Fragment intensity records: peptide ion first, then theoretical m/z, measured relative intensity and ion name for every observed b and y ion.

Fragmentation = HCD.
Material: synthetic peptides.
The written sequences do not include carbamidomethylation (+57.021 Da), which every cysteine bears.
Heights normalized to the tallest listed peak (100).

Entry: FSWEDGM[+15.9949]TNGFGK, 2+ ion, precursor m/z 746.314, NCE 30
Mz 147.11 Int 10 = y1, Mz 204.13 Int 37 = y2, Mz 235.11 Int 25 = b2, Mz 351.20 Int 14 = y3, Mz 408.22 Int 29 = y4,
Mz 421.19 Int 8 = b3, Mz 522.27 Int 17 = y5, Mz 536.22 Int 1 = y10^2, Mz 550.23 Int 6 = b4, Mz 623.31 Int 26 = y6,
Mz 629.26 Int 25 = y11^2, Mz 665.26 Int 4 = b5, Mz 672.78 Int 5 = y12^2, Mz 770.35 Int 7 = y7, Mz 827.37 Int 47 = y8,
Mz 942.40 Int 100 = y9, Mz 1071.44 Int 78 = y10, Mz 1257.52 Int 19 = y11, Mz 1344.55 Int 10 = y12

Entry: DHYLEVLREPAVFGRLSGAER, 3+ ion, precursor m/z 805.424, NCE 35
Mz 175.12 Int 56 = y1, Mz 253.09 Int 100 = b2, Mz 416.16 Int 41 = b3, Mz 519.25 Int 5 = y5, Mz 529.24 Int 8 = b4,
Mz 630.35 Int 41 = y12^2, Mz 632.34 Int 10 = y6, Mz 658.28 Int 8 = b5, Mz 662.34 Int 5 = b11^2, Mz 694.87 Int 5 = y13^2,
Mz 757.35 Int 3 = b6, Mz 1120.58 Int 5 = b20^2

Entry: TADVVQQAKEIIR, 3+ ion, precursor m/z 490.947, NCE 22
Mz 173.09 Int 17 = b2, Mz 288.12 Int 7 = b3, Mz 387.19 Int 2 = b4, Mz 493.29 Int 5 = y8^2, Mz 542.83 Int 18 = y9^2,
Mz 592.36 Int 12 = y10^2, Mz 649.88 Int 100 = y11^2, Mz 685.39 Int 12 = y12^2

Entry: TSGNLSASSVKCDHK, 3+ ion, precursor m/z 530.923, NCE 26
Mz 147.11 Int 3 = y1, Mz 189.09 Int 26 = b2, Mz 284.17 Int 10 = y2, Mz 360.15 Int 3 = b4, Mz 473.24 Int 2 = b5,
Mz 480.73 Int 2 = y8^2, Mz 516.25 Int 6 = y9^2, Mz 559.23 Int 1 = y4, Mz 559.77 Int 26 = y10^2, Mz 560.27 Int 12 = b6,
Mz 616.31 Int 13 = y11^2, Mz 654.30 Int 2 = b13^2, Mz 673.33 Int 11 = y12^2, Mz 687.32 Int 2 = y5, Mz 701.84 Int 100 = y13^2,
Mz 745.36 Int 34 = y14^2, Mz 960.46 Int 2 = y8, Mz 1118.53 Int 1 = y10

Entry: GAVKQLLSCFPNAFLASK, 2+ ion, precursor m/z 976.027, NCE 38
Mz 129.07 Int 4 = b2, Mz 147.11 Int 26 = y1, Mz 228.13 Int 22 = b3, Mz 234.14 Int 60 = y2, Mz 305.18 Int 58 = y3,
Mz 356.23 Int 25 = b4, Mz 418.27 Int 56 = y4, Mz 484.29 Int 63 = b5, Mz 565.33 Int 41 = y5, Mz 597.37 Int 29 = b6,
Mz 636.37 Int 27 = y6, Mz 693.86 Int 8 = b13^2, Mz 710.46 Int 18 = b7, Mz 797.49 Int 4 = b8, Mz 847.47 Int 100 = y8,
Mz 957.52 Int 9 = b9, Mz 994.54 Int 21 = y9, Mz 1104.59 Int 15 = b10, Mz 1154.57 Int 12 = y10, Mz 1241.60 Int 26 = y11,
Mz 1354.68 Int 15 = y12, Mz 1467.77 Int 8 = y13

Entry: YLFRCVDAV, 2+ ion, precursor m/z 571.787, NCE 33
Mz 118.09 Int 25 = y1, Mz 189.12 Int 19 = y2, Mz 277.15 Int 14 = b2, Mz 477.73 Int 5 = b7^2, Mz 580.32 Int 8 = b4,
Mz 719.35 Int 8 = y6, Mz 740.35 Int 9 = b5, Mz 839.42 Int 8 = b6, Mz 866.42 Int 60 = y7, Mz 954.45 Int 100 = b7,
Mz 979.50 Int 15 = y8, Mz 1025.49 Int 26 = b8

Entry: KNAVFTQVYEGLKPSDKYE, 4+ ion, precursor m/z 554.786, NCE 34
Mz 148.06 Int 76 = y1, Mz 243.15 Int 13 = b2, Mz 311.12 Int 71 = y2, Mz 314.18 Int 13 = b3, Mz 331.19 Int 21 = b6^2,
Mz 369.67 Int 24 = y6^2, Mz 413.25 Int 95 = b4, Mz 433.72 Int 16 = y7^2, Mz 439.22 Int 13 = y3, Mz 443.55 Int 5 = y11^3,
Mz 444.75 Int 5 = b8^2, Mz 518.77 Int 55 = y9^2, Mz 554.25 Int 5 = y4, Mz 554.97 Int 11 = b15^3, Mz 560.32 Int 82 = b5,
Mz 583.29 Int 63 = y10^2, Mz 641.28 Int 8 = y5, Mz 661.37 Int 24 = b6, Mz 664.82 Int 100 = y11^2, Mz 690.36 Int 5 = b18^3,
Mz 714.36 Int 50 = y12^2, Mz 738.33 Int 90 = y6, Mz 778.39 Int 16 = y13^2, Mz 789.43 Int 53 = b7, Mz 866.43 Int 21 = y7,
Mz 888.49 Int 11 = b8, Mz 979.51 Int 3 = y8, Mz 1036.53 Int 13 = y9, Mz 1165.57 Int 8 = y10

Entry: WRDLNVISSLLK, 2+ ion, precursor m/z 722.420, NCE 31
Mz 147.11 Int 78 = y1, Mz 260.20 Int 78 = y2, Mz 373.28 Int 11 = y3, Mz 392.71 Int 22 = b6^2, Mz 449.25 Int 33 = b7^2,
Mz 460.31 Int 11 = y4, Mz 547.34 Int 33 = y5, Mz 660.43 Int 11 = y6, Mz 784.41 Int 67 = b6, Mz 897.49 Int 44 = b7,
Mz 984.53 Int 22 = b8, Mz 1071.56 Int 78 = b9, Mz 1101.65 Int 11 = y10, Mz 1184.64 Int 100 = b10, Mz 1297.73 Int 78 = b11

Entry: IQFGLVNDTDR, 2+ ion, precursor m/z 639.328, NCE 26
Mz 175.12 Int 6 = y1, Mz 242.15 Int 52 = b2, Mz 389.22 Int 6 = b3, Mz 391.19 Int 4 = y3, Mz 446.24 Int 4 = b4,
Mz 506.22 Int 3 = y4, Mz 518.76 Int 7 = y9^2, Mz 559.32 Int 3 = b5, Mz 582.79 Int 8 = y10^2, Mz 620.26 Int 17 = y5,
Mz 658.39 Int 1 = b6, Mz 719.33 Int 23 = y6, Mz 832.42 Int 7 = y7, Mz 887.46 Int 4 = b8, Mz 889.44 Int 32 = y8,
Mz 1036.51 Int 100 = y9, Mz 1164.56 Int 2 = y10

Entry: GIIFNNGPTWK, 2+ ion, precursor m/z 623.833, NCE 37
Mz 147.11 Int 30 = y1, Mz 171.11 Int 82 = b2, Mz 284.20 Int 32 = b3, Mz 333.19 Int 55 = y2, Mz 434.24 Int 10 = y3,
Mz 482.24 Int 2 = y8^2, Mz 531.29 Int 58 = y4, Mz 588.31 Int 81 = y5, Mz 702.36 Int 55 = y6, Mz 816.40 Int 87 = y7,
Mz 963.47 Int 100 = y8, Mz 1076.55 Int 24 = y9

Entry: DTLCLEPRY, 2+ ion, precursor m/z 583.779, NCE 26
Mz 182.08 Int 1 = y1, Mz 217.08 Int 20 = b2, Mz 330.17 Int 7 = b3, Mz 338.18 Int 2 = y2, Mz 419.20 Int 21 = y6^2,
Mz 435.24 Int 59 = y3, Mz 475.74 Int 28 = y7^2, Mz 490.20 Int 13 = b4, Mz 526.27 Int 1 = y8^2, Mz 564.28 Int 43 = y4,
Mz 603.28 Int 5 = b5, Mz 677.36 Int 70 = y5, Mz 732.32 Int 5 = b6, Mz 837.39 Int 100 = y6, Mz 950.48 Int 27 = y7

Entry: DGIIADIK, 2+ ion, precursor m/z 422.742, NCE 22
Mz 147.11 Int 3 = y1, Mz 173.06 Int 5 = b2, Mz 260.20 Int 15 = y2, Mz 280.18 Int 4 = y5^2, Mz 286.14 Int 24 = b3,
Mz 336.72 Int 6 = y6^2, Mz 375.22 Int 4 = y3, Mz 399.22 Int 2 = b4, Mz 446.26 Int 30 = y4, Mz 559.34 Int 100 = y5,
Mz 672.43 Int 6 = y6, Mz 729.45 Int 1 = y7